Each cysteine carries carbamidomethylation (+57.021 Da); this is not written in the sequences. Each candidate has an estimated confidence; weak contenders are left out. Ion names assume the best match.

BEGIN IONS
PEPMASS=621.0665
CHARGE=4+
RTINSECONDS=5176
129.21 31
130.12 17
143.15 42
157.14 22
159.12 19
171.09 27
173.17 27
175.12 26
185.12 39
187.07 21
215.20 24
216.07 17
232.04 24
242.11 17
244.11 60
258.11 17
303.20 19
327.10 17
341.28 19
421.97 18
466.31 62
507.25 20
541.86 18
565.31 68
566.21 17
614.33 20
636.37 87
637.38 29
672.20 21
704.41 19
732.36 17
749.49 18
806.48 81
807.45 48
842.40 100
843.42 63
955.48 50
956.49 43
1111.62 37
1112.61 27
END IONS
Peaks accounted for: 129.21: b2 | 244.11: y2 | 258.11: b3 | 704.41: y6 | 732.36: b7
Suggested sequence: AGEFDVIVAGGQESMSQAPHLLPK
Estimated probability: 60%
Other possibilities: none

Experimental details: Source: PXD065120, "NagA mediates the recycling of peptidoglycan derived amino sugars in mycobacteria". The sample under study is from Mycolicibacterium smegmatis. Experimental condition: material: whole cells; medium: Middlebrook 7H9; time: mid-exponential phase (OD600 0.8); genotype: wild type. Proteins were cut into peptides with trypsin. Run on Orbitrap Fusion. Expect fragment mass errors of up to 0.5 m/z.